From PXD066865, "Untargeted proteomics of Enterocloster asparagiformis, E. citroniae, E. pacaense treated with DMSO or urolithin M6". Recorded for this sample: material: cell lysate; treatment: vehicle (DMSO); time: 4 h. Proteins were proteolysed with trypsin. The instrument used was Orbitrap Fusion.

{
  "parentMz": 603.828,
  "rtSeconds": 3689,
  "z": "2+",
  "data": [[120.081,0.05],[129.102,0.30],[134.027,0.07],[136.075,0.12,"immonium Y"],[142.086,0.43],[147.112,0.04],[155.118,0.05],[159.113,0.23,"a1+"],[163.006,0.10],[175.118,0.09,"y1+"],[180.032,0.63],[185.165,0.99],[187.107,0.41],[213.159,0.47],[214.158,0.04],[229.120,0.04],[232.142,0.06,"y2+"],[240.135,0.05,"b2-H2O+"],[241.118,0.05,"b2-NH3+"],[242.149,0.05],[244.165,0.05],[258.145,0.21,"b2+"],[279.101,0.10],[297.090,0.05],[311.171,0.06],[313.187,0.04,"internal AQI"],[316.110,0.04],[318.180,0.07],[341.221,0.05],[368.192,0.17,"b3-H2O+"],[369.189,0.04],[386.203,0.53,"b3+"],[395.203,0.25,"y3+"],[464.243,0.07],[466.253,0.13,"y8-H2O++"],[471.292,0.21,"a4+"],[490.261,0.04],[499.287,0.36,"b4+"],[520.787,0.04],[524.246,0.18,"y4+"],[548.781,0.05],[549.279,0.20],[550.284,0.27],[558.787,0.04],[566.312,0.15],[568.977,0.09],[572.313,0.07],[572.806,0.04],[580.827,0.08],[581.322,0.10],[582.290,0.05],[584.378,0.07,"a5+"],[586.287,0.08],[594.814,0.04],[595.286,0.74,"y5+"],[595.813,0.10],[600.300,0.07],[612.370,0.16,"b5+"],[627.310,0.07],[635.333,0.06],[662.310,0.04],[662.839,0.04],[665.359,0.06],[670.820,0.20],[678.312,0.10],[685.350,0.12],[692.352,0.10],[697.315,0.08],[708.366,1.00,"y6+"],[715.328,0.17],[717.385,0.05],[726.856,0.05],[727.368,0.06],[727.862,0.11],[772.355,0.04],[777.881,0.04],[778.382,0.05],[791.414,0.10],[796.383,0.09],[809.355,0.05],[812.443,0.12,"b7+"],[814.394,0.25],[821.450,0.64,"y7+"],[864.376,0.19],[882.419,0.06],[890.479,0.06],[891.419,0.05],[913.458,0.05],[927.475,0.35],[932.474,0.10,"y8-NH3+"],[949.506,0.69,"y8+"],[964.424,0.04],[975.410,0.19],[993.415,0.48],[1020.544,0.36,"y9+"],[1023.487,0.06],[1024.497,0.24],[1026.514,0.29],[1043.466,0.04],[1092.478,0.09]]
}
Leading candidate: K[Carboxymethyl]AQIIAEYGR, 75%; alternatively something else, 25%
Precursor neutral mass: 1205.641 Da